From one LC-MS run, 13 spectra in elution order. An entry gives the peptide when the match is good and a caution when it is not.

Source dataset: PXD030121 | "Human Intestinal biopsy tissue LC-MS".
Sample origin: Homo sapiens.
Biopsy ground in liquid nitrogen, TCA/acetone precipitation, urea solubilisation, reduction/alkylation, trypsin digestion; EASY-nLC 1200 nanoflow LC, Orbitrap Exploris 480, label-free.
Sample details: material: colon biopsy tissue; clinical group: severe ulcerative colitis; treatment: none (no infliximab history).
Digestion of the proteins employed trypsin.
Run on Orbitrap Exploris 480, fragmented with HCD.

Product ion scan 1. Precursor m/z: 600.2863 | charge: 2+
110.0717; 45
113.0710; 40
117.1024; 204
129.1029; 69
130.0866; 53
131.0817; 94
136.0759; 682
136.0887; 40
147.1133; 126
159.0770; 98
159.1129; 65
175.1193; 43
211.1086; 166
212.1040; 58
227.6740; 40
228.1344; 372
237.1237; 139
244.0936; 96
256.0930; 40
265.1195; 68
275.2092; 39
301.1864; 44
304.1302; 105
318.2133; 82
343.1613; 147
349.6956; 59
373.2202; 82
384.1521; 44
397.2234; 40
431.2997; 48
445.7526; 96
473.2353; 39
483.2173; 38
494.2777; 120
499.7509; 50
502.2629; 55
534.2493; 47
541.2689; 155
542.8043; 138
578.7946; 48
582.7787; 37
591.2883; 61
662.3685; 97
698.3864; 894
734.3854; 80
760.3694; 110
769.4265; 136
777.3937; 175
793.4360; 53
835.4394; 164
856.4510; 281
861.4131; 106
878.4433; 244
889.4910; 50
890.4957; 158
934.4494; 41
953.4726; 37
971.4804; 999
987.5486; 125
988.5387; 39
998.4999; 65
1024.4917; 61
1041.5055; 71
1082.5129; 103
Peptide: GTYTDC(cam)AIK(carb)K (strong, 90%)
Assigned peaks: {"Imm-Y": 136.0759, "y7": 878.4433, "y6": 777.3937, "y1": 147.1133, "y6-NH3": 760.3694, "y7-NH3": 861.4131, "b3-H2O": 304.1302, "b2": 159.0770, "y5": 662.3685, "a2": 131.0817, "y2": 318.2133, "y8": 1041.5055, "y1-H2O": 129.1029, "precursor-H2O++": 591.2883, "y1-NH3": 130.0866, "y3": 431.2997, "y2-NH3": 301.1864}

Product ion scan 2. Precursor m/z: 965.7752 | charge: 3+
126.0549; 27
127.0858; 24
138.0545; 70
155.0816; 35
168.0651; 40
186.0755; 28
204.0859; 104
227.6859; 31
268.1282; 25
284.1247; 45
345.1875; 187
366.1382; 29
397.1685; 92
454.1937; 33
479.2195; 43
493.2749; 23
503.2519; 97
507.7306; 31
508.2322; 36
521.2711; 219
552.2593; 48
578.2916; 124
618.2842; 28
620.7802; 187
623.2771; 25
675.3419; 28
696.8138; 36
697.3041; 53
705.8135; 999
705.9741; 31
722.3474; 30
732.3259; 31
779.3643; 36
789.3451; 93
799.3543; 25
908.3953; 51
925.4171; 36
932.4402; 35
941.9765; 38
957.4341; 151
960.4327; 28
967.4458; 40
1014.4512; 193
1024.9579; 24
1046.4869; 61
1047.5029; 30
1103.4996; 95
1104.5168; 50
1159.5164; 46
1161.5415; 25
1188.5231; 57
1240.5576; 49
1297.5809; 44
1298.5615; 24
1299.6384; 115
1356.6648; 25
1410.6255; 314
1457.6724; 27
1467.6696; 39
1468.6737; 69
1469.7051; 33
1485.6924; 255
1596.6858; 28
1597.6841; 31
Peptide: GPP(ox)GPVGPP(ox)GSNGPVGEP(ox)GPEGPAGNDGTP(ox)GR (moderate, 75%)
Assigned peaks: {"y15++": 705.8135, "y15": 1410.6255, "b17": 1485.6924, "b6": 521.2711, "y11": 1014.4512, "y3": 345.1875, "y13++": 620.7802, "y10": 957.4341, "b7": 578.2916, "b15": 1299.6384, "y5": 503.2519, "b13": 1103.4996, "y8": 789.3451, "internal EP(ox)GP": 397.1685, "b17-NH3": 1468.6737, "b12": 1046.4869, "y15-NH3++": 697.3041, "y13": 1240.5576, "y25++": 1159.5164, "internal GPE": 284.1247, "y14": 1297.5809, "y10++": 479.2195, "b17-H2O": 1467.6696, "y20++": 925.4171, "y11++ 13C": 508.2322, "y15-H2O++": 696.8138, "b11": 932.4402, "b2": 155.0816, "internal P(ox)GPEG": 454.1937, "y11++": 507.7306, "y17 13C": 1597.6841, "y7": 732.3259, "b8": 675.3419, "y6": 618.2842, "y17": 1596.6858, "b3": 268.1282, "b16": 1356.6648, "a2": 127.0858, "a6": 493.2749}

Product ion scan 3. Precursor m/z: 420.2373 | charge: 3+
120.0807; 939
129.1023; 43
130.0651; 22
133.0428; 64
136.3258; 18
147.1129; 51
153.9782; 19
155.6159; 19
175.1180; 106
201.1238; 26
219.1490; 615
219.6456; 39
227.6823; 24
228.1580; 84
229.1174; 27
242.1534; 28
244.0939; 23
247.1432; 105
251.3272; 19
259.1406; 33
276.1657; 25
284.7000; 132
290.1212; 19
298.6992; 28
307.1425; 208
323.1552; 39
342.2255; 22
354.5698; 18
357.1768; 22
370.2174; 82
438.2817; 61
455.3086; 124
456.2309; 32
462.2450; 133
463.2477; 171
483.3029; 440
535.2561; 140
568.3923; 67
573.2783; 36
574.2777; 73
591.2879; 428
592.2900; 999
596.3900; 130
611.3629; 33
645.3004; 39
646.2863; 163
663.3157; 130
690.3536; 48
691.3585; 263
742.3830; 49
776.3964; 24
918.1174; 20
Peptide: GR(me2)GALLQDIC(cam)K (strong, 85%)
Assigned peaks: {"b5": 483.3029, "y2": 307.1425, "y5-NH3": 646.2863, "y4": 535.2561, "y5": 663.3157, "b6": 596.3900, "a5": 455.3086, "b4": 370.2174, "a6": 568.3923, "Imm-C(cam)": 133.0428, "y1": 147.1129, "y1-H2O": 129.1023, "y5-H2O++": 323.1552, "y5-H2O": 645.3004, "b6++": 298.6992, "b5++": 242.1534, "y6": 776.3964, "a4": 342.2255, "internal LQD": 357.1768, "y2-NH3": 290.1212}

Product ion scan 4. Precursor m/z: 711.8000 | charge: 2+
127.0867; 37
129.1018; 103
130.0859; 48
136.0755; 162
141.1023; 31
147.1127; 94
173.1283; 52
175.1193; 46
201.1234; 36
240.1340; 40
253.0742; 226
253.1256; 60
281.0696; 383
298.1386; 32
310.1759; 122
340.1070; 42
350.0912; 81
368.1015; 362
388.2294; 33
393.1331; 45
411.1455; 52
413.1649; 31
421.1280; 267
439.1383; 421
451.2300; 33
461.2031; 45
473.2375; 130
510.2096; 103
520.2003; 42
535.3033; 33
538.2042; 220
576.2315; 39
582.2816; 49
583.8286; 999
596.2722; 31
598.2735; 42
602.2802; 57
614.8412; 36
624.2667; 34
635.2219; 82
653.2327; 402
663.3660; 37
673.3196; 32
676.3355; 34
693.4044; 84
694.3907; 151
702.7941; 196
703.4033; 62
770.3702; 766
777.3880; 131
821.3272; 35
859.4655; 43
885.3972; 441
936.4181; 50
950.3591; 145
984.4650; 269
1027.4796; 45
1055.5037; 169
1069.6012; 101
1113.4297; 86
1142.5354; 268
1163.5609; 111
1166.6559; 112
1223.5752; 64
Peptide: C(pyrocam)HSAVDPAEYYK (moderate, 75%)
Assigned peaks: {"y6": 770.3702, "y7": 885.3972, "b4": 439.1383, "b6": 653.2327, "b2": 281.0696, "b3": 368.1015, "y8": 984.4650, "y10": 1142.5354, "b4-H2O": 421.1280, "a2": 253.0742, "b5": 538.2042, "precursor-H2O++": 702.7941, "y9": 1055.5037, "Imm-Y": 136.0755, "b9": 950.3591, "y3": 473.2375, "y2": 310.1759, "y1-H2O": 129.1018, "a5": 510.2096, "y1": 147.1127, "b10": 1113.4297, "b6-H2O": 635.2219, "b3-H2O": 350.0912, "y4": 602.2802, "a4": 411.1455, "y1-NH3": 130.0859, "internal PAEY": 461.2031, "a3": 340.1070, "b5-H2O": 520.2003, "b8": 821.3272, "internal PAEYY": 624.2667, "internal PAE": 298.1386, "y5": 673.3196, "internal DPAE": 413.1649}

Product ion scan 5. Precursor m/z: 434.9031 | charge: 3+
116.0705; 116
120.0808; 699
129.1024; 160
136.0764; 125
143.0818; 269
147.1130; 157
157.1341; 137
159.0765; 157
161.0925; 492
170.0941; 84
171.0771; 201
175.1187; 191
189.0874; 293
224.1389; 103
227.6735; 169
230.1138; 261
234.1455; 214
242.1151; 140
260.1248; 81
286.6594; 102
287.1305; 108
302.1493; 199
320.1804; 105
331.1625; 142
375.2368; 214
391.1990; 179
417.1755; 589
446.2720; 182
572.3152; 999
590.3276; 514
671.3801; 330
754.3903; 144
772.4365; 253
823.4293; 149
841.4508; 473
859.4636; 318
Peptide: TSAALSTVGS(-h2o)AISR (moderate, 80%); else TSAALST(-h2o)VGSAISR (very weak, 5%)
The fragments leave the site open.
Assigned peaks for the first candidate: {"y6": 572.3152, "a2": 161.0925, "y9-H2O": 841.4508, "y7": 671.3801, "y9": 859.4636, "b2": 189.0874, "internal AA": 143.0818, "internal SAA": 230.1138, "y8": 772.4365, "y3": 375.2368, "b2-H2O": 171.0771, "y1": 175.1187, "y4": 446.2720, "internal SA": 159.0765, "b4": 331.1625, "b3-H2O": 242.1151, "y6++": 286.6594, "b3": 260.1248}

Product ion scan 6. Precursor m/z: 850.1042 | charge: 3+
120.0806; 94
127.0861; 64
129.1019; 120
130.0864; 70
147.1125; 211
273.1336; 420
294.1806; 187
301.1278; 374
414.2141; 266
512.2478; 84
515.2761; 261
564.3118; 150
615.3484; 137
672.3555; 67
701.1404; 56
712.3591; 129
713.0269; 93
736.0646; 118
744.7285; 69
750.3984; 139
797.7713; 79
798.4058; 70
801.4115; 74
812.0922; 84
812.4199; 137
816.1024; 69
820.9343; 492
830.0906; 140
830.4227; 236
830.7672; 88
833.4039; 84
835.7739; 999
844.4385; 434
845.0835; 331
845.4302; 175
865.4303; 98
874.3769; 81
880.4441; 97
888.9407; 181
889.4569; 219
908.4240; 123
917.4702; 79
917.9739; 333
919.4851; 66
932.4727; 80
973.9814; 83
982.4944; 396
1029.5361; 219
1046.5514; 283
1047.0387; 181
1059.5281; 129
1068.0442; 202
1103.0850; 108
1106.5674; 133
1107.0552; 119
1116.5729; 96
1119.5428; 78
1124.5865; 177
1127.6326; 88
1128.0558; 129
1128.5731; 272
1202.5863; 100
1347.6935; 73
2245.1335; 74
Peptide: NWLK(carb)EGHPVTSEPSRPEPAVFK (weak, 40%)
Assigned peaks: {"y15++": 820.9343, "a2": 273.1336, "y18++": 982.4944, "b2": 301.1278, "y17++": 917.9739, "b3": 414.2141, "y16++": 889.4569, "y1": 147.1125, "y19++": 1068.0442, "y2": 294.1806, "y20++": 1124.5865, "y10++": 564.3118, "y15-NH3++": 812.4199, "b20++": 1128.0558, "y19-NH3++": 1059.5281, "y1-H2O": 129.1019, "Imm-F": 120.0806, "y21+++": 812.0922, "y18-NH3++": 973.9814, "b20-NH3++": 1119.5428, "y1-NH3": 130.0864, "y12++": 672.3555}

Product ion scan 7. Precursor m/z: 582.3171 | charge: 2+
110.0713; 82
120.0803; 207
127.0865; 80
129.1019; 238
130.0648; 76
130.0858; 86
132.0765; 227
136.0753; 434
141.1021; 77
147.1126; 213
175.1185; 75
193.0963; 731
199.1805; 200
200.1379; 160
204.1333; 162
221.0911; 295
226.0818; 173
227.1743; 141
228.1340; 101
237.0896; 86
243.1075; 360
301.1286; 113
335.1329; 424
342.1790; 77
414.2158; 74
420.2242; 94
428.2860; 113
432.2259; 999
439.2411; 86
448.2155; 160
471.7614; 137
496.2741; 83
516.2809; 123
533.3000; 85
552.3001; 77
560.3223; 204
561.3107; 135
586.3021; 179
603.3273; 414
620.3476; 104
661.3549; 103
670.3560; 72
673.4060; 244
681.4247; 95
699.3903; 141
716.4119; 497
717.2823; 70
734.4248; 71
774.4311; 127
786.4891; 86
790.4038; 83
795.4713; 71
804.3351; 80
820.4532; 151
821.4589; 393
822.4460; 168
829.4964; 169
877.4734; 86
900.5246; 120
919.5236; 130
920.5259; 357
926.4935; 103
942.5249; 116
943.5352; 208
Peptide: GYNLLK(carb)PMGK (strong, 90%)
Assigned peaks: {"y4": 432.2259, "a2": 193.0963, "y6": 716.4119, "Imm-Y": 136.0753, "b3": 335.1329, "y5": 603.3273, "b2": 221.0911, "y1-H2O": 129.1019, "y1": 147.1126, "y8": 943.5352, "internal LL-CO": 199.1805, "y5-NH3": 586.3021, "y7": 829.4964, "y2": 204.1333, "b4": 448.2155, "internal NL-CO": 200.1379, "internal LL": 227.1743, "y6-NH3": 699.3903, "internal NL": 228.1340, "a4": 420.2242, "y1-NH3": 130.0858, "y4-H2O": 414.2158}

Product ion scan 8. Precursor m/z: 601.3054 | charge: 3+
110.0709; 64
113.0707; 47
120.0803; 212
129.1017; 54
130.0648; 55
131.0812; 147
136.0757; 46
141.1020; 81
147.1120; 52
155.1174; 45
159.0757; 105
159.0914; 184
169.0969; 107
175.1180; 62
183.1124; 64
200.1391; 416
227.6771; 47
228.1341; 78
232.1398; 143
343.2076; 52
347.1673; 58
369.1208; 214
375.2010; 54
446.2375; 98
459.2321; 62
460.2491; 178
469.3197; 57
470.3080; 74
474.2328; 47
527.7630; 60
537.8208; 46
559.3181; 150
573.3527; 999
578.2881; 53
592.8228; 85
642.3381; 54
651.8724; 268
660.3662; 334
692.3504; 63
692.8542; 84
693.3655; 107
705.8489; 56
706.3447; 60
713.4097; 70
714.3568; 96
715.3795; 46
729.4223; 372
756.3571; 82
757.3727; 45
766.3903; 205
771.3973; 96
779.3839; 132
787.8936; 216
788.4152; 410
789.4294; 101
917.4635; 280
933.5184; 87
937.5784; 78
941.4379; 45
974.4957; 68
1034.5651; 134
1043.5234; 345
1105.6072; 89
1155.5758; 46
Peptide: NLFTK(carb)THPQWYPAR (moderate, 70%)
Assigned peaks: {"a2": 200.1391, "y7": 917.4635, "y12++": 787.8936, "Imm-F": 120.0803, "Imm-W": 159.0914, "y12-NH3++": 779.3839, "y11++": 714.3568, "b2": 228.1341, "Imm-H": 110.0709, "y5": 692.3504, "y1": 175.1180, "y7++": 459.2321, "y11-NH3++ 13C": 706.3447, "y8++": 527.7630, "y11-NH3++": 705.8489, "b3": 375.2010, "y9++": 578.2881, "y3": 343.2076, "Imm-Y": 136.0757, "y9": 1155.5758}

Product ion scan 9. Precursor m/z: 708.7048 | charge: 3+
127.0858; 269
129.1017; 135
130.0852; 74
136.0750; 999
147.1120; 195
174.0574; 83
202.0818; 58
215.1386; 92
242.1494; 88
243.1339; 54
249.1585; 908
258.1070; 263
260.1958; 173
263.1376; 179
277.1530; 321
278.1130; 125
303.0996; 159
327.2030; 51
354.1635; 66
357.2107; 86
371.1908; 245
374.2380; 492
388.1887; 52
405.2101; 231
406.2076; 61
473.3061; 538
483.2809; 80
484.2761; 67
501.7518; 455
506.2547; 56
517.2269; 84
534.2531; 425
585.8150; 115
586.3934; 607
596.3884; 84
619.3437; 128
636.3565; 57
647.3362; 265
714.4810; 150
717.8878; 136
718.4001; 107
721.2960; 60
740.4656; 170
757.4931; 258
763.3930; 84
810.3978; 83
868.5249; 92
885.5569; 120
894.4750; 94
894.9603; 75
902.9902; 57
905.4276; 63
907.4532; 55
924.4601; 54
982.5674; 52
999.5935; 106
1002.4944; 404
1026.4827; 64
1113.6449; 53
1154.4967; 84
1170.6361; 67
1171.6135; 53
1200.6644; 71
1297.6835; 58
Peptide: YLQEIYNSNNQK(carb)IVNLK (strong, 90%)
Assigned peaks: {"Imm-Y": 136.0750, "a2": 249.1585, "y5": 586.3934, "y4": 473.3061, "y3": 374.2380, "b4": 534.2531, "b2": 277.1530, "b5": 647.3362, "internal QE": 258.1070, "y6": 757.4931, "internal LQE": 371.1908, "b3": 405.2101, "y1": 147.1120, "y2": 260.1958, "y6-NH3": 740.4656, "y1-H2O": 129.1017, "a5": 619.3437, "internal YN": 278.1130, "y7": 885.5569, "y8": 999.5935, "internal EI-CO": 215.1386, "y7-NH3": 868.5249, "internal LQ": 242.1494, "y3-NH3": 357.2107, "b4-NH3": 517.2269, "b6": 810.3978, "y1-NH3": 130.0852, "y10": 1200.6644, "internal LQEI": 484.2761, "internal NS": 202.0818, "y11-NH3": 1297.6835, "a4": 506.2547, "internal EI": 243.1339, "y9": 1113.6449, "b3-NH3": 388.1887, "y8-NH3": 982.5674, "internal IVN": 327.2030}

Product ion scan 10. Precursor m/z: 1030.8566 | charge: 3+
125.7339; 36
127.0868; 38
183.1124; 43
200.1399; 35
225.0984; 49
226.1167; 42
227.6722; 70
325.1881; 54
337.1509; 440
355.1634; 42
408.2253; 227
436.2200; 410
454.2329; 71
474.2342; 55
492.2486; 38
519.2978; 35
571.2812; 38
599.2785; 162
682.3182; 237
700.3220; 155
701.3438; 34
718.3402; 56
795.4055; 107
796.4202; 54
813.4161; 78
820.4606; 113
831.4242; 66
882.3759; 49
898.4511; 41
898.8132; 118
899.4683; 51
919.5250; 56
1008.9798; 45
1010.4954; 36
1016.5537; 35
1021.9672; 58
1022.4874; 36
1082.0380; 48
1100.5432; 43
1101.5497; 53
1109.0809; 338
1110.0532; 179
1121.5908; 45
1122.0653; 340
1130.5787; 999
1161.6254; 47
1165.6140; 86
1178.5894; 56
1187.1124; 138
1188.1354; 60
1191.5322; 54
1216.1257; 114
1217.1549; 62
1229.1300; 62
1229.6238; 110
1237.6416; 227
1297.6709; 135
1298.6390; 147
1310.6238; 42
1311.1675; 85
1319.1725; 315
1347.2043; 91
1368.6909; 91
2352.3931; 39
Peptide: EPQVYTLPPSREEMTK(carb)NQVSLTC(cam)LVK (very weak, 35%)
Assigned peaks: {"y19++": 1130.5787, "b3-H2O": 337.1509, "b4-H2O": 436.2200, "y19-NH3++": 1122.0653, "y22++": 1319.1725, "y21++": 1237.6416, "b5-H2O": 599.2785, "b6-H2O": 700.3220, "y20++": 1187.1124, "y7": 820.4606, "y21-NH3++ 13C": 1229.6238, "y23++": 1368.6909, "b7-H2O": 813.4161, "b4": 454.2329, "b7": 831.4242, "y21-NH3++": 1229.1300, "y20-NH3++": 1178.5894, "b6": 718.3402, "y8": 919.5250, "internal TC(cam)LV": 474.2342, "internal PQV": 325.1881, "y18++": 1082.0380, "y10": 1161.6254, "y19-H2O++": 1121.5908, "internal PQ": 226.1167, "b3": 355.1634, "internal QVYT": 492.2486, "b17++": 1022.4874, "y4": 519.2978}

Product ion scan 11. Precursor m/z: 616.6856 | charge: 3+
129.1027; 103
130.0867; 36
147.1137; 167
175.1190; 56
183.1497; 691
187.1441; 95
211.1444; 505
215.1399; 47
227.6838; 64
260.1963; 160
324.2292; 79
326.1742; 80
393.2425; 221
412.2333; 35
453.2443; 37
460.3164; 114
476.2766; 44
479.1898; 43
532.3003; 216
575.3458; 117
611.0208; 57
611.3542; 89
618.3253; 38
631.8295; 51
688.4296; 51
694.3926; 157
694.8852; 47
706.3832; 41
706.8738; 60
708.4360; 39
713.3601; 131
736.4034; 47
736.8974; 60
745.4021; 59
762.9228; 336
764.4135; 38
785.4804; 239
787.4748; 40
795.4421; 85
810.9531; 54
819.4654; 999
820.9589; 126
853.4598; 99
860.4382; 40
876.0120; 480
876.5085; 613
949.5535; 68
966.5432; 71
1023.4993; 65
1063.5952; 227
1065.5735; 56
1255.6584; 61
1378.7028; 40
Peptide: PLIIRPDSGNPLDTVLK (strong, 90%)
Assigned peaks: {"y15++": 819.4654, "a2": 183.1497, "y16++ 13C": 876.5085, "b2": 211.1444, "y16++": 876.0120, "y14++": 762.9228, "y7": 785.4804, "b10": 1063.5952, "y7++": 393.2425, "b10++": 532.3003, "y1": 147.1137, "y2": 260.1963, "y5": 575.3458, "y4": 460.3164, "y1-H2O": 129.1027, "precursor-NH3+++ 13C": 611.3542, "internal PLD": 326.1742, "b3": 324.2292, "b9": 949.5535, "y12": 1255.6584, "b14-NH3++": 736.8974, "b14++": 745.4021, "precursor-NH3+++": 611.0208, "y15-NH3++": 810.9531, "y6": 688.4296, "b14-H2O++": 736.4034, "b13++": 694.8852, "y13++": 706.3832, "b7-H2O": 787.4748, "y1-NH3": 130.0867}

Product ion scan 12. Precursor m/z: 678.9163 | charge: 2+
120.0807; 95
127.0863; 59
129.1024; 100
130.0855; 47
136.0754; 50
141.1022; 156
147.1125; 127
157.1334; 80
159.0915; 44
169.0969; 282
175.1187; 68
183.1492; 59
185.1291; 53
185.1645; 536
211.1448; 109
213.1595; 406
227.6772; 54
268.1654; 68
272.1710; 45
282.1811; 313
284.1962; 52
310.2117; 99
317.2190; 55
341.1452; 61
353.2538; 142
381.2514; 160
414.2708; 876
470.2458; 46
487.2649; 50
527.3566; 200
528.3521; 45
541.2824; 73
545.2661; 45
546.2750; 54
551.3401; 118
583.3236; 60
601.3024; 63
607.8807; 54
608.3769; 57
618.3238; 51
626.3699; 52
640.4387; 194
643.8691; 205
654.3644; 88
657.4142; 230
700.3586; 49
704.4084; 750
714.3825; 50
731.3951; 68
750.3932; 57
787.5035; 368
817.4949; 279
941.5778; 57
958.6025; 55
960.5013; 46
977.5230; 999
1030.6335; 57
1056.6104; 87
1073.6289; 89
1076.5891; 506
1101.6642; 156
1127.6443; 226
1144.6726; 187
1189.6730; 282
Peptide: VLADK(carb)FIIPGLK (strong, 90%)
Assigned peaks: {"y4": 414.2708, "a2": 185.1645, "b2": 213.1595, "y7": 787.5035, "y10-NH3": 1127.6443, "y5": 527.3566, "y6": 640.4387, "y10": 1144.6726, "internal IIPG": 381.2514, "y1": 147.1125, "y1-H2O": 129.1024, "Imm-F": 120.0807, "y9": 1073.6289, "y9-NH3": 1056.6104, "internal IPG": 268.1654, "y8-NH3": 941.5778, "y3": 317.2190, "y8": 958.6025, "b3": 284.1962, "b6-NH3": 700.3586, "y1-NH3": 130.0855}

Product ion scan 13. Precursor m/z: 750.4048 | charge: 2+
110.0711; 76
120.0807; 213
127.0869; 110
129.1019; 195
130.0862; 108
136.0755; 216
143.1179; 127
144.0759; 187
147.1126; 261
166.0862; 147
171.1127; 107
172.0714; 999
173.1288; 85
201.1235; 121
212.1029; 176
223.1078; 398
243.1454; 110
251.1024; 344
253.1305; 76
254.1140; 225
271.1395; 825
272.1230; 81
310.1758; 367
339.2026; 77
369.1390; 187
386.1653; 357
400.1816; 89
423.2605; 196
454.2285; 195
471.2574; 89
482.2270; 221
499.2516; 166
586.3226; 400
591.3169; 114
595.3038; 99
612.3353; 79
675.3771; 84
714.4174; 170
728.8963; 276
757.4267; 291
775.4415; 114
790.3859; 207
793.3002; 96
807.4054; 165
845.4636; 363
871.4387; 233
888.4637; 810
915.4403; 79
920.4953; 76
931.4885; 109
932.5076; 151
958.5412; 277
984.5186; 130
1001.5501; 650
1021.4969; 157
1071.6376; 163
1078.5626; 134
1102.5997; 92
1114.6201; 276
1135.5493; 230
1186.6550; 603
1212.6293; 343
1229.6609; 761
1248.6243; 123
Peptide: NGVDLLMK(carb)YIYK (strong, 90%)
Assigned peaks: {"b2": 172.0714, "b3": 271.1395, "y6": 888.4637, "y9": 1229.6609, "y7": 1001.5501, "y4": 586.3226, "y2": 310.1758, "b4": 386.1653, "y9-NH3": 1212.6293, "y5": 757.4267, "y8": 1114.6201, "y1": 147.1126, "y6-NH3": 871.4387, "b3-NH3": 254.1140, "b5-NH3": 482.2270, "Imm-Y": 136.0755, "y3": 423.2605, "y1-H2O": 129.1019, "b4-NH3": 369.1390, "a2": 144.0759, "b5": 499.2516, "y7-NH3": 984.5186, "a3": 243.1454, "y1-NH3": 130.0862, "b6-NH3": 595.3038, "a5": 471.2574, "internal GVD": 272.1230, "b6": 612.3353, "b3-H2O": 253.1305}